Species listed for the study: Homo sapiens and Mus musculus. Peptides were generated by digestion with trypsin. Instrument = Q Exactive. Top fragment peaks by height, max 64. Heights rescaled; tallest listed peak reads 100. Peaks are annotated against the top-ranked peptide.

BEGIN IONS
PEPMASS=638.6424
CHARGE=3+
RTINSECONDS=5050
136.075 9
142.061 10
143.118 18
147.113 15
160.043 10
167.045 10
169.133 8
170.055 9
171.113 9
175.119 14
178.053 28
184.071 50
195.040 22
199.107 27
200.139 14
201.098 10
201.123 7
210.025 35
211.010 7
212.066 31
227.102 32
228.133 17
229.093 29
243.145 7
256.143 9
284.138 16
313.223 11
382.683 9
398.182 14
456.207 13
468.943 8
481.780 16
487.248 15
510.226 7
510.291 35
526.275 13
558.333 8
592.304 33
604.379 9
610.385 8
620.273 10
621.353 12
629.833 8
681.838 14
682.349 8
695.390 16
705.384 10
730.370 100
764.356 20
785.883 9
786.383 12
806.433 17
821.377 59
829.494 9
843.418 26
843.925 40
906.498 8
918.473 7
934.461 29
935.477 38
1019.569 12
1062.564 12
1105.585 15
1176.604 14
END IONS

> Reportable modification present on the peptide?
The answer is no.

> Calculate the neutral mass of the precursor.
M = (m/z − 1.00728) × 3 = 1912.905 Da.

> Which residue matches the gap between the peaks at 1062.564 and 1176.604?
It works out to 114.040, which fits asparagine (N) (residue mass 114.043).

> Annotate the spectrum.
- y1 +K, 147.113
- y6, 764.356
- y6^2+, 382.683
- y7 +G, 821.377
- y8 +L, 934.461
- y9 +K, 1062.564
- y10 +N, 1176.604
- y11^2+ +W, 681.838
- y12^2+ +P, 730.370
- y14^2+ +PE, 843.418
- b2 +NN, 229.093
- y13-H2O^2+, 785.883
- y13-NH3^2+, 786.383
- b2-NH3, 212.066
- a2, 201.098
- internal-PWN, 398.182
- internal-PWNK, 526.275
- imm(Y), 136.075
- y14^2+ M+1, 843.925

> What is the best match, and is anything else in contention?
NNPEPWNKLGPNDQYK 0.99

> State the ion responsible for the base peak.
At m/z 730.370: y12^2+, corresponding to the last 12 residues (PWNKLGPNDQYK), charge 2+.

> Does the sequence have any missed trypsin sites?
The number of missed sites is 1: after K8.

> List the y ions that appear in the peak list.
y1, y6, y7, y8, y9, y10, y11, y12 and y14.

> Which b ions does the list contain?
b2.